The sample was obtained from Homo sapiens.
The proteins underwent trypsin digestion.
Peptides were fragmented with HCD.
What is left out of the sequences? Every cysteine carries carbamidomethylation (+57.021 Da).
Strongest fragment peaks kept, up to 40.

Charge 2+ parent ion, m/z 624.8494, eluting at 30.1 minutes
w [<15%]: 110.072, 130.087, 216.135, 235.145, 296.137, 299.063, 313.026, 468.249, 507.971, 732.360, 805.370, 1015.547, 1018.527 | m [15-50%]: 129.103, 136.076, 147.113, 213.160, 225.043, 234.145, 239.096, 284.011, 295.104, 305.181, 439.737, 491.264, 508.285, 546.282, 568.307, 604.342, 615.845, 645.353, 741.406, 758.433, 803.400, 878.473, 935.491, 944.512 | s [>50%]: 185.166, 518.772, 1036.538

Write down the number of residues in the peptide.
Its length is 11 residues.

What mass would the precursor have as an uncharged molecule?
That works out to 1247.684 Da: (m/z − 1.00728) × 2.

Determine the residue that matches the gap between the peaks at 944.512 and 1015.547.
The interval measures 71.035 and matches alanine (A), residue mass 71.037.

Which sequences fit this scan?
{"LVTGHHLWASK": 0.99}

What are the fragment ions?
147.11 y1 +K, 234.15 y2 +S, 305.18 y3 +A, 491.26 y4 +W, 604.34 y5 +L, 741.41 y6 +H, 878.47 y7 +H, 439.74 y7++, 935.49 y8 +G, 468.25 y8++, 1036.54 y9 +T, 518.77 y9++, 568.31 y10++ +V, 213.16 b2 +LV, 508.29 b5 +TGH, 645.35 b6 +H, 758.43 b7 +L, 944.51 b8 +W, 1015.55 b9 +A, 129.10 y1-H2O, 130.09 y1-NH3, 216.14 y2-H2O, 1018.53 y9-H2O, 185.17 a2, 615.85 precursor-H2O++, 296.14 internal TGH, 110.07 H immonium

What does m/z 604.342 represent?
The ion y5 gives the peak at m/z 604.342; it corresponds to the last 5 residues (LWASK), charge 1+.

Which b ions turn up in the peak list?
b2, b5, b6, b7, b8 and b9.

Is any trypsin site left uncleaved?
There are none.

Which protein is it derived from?
CDK5 regulatory subunit-associated protein 2 (CDK5RAP2, Q96SN8), residues 1712 to 1722.